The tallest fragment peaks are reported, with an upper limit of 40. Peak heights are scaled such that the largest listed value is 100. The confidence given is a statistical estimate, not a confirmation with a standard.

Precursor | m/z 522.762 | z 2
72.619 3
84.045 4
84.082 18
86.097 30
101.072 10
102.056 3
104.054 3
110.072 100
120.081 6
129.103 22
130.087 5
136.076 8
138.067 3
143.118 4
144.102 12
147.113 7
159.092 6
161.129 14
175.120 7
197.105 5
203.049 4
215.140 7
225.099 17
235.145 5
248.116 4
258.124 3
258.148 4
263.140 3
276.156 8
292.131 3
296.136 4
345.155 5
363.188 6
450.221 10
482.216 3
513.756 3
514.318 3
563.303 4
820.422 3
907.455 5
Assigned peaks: -
Leading candidate: unidentified

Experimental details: The study covers Candidatus Kuenenia stuttgartensis and Candidatus Brocadia sapporoensis. Bead-beating lysis, TCA precipitation, reduction/alkylation, trypsin digestion, HLB desalting, optional ZIC glycopeptide enrichment or in-gel digestion; nanoLC C18 on Q Exactive Plus, DDA top10 (MS2 17K or 140K resolution). Recorded for this sample: material: enrichment culture biomass. Proteins were digested with trypsin. Fragment ions were generated by HCD.